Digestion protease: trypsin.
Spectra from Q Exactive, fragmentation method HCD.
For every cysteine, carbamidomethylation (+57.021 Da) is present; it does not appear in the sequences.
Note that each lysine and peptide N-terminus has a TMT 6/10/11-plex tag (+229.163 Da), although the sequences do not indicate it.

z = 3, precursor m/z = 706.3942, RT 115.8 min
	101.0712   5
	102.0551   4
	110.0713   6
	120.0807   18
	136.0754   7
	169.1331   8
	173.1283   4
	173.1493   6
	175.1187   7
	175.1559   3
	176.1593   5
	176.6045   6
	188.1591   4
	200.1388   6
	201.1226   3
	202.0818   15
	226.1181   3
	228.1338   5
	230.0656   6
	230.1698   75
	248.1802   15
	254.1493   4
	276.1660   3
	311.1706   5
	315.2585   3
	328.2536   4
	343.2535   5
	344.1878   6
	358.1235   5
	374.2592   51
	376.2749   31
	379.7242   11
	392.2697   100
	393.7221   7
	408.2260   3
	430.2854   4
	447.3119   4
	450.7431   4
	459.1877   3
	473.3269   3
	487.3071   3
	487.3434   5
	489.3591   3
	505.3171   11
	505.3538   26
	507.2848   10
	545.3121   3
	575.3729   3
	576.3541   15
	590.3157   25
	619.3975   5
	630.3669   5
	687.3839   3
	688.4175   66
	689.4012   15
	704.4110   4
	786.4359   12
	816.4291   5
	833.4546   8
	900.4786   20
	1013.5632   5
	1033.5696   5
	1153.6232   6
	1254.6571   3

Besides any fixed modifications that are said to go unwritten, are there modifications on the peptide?
No.

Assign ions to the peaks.
376.2749: y1 +K, 505.3171: y2 +E, 576.3541: y3 +A, 833.4546: y5 +QE, 1033.5696: y7 +SI, 343.2535: b1 +I, 430.2854: b2 +S, 590.3157: b3 +C, 786.4359: b5 +PV, 900.4786: b6 +N, 1013.5632: b7 +I, 487.3071: y2-H2O, 687.3839: y4-H2O, 816.4291: y5-NH3, 408.2260: y5-H2O^2, 1153.6232: b9-H2O, 315.2585: a1, 311.1706: PVN internal, 101.0712: immonium Q, 102.0551: immonium E, 230.1698: cleaved tag

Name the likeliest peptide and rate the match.
ISCPVNIASIQEAEK [0.99]

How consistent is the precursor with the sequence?
Calculation gives m/z 706.3941, hence an error of +0.2 ppm.

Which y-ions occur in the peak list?
y1, y2, y3, y5 and y7.

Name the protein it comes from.
Thioredoxin domain-containing protein 16 (Txndc16, Q7TN22), residues 498 to 512.

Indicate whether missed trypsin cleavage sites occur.
There are none.